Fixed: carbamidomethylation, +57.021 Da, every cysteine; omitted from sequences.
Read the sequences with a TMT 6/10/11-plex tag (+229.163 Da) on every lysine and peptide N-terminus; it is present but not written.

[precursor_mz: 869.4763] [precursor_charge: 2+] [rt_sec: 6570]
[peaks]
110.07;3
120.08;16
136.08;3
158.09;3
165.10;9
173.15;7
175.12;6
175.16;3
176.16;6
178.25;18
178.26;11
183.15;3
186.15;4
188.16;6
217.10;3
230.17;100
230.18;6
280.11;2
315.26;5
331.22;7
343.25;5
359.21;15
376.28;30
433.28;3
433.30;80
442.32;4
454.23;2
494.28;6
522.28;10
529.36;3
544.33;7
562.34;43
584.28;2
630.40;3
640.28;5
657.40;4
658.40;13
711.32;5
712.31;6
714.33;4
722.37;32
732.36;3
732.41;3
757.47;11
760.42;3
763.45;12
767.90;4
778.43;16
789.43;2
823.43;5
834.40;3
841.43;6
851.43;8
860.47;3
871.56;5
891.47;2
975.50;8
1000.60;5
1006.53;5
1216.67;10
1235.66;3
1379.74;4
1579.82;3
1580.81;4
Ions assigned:
- 120.08: Imm-F
- 136.08: Imm-Y
- 158.09: y1-NH3
- 175.12: y1
- 230.17: intact tag
- 331.22: a1
- 359.21: b1
- 494.28: a2
- 522.28: b2
- 732.41: b4
- 763.45: y6
- 789.43: b5
- 860.47: b6
- 975.50: b7
- 1006.53: y9
- 1216.67: y11
- 1235.66: b9
- 1379.74: y12
Sequences that fit:
1. EYPIGADFLTNLR	99%
Mods: only the fixed ones | Calculated mass: 1736.9300 Da | Error: +4.6 ppm | Backbone bonds with an ion: 8 of 12 | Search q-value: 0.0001 | Protein match: ABC transporter related (Dhaf_4261, B8FUJ6)

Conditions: Sample from Desulfitobacterium hafniense DCB-2. The sample: strain: DCB-2; material: cells; extract: OFF-Gel peptide fraction; fraction: 01. Proteolysis was carried out with trypsin. The instrument in this experiment was Orbitrap Fusion Lumos; ions were fragmented by HCD.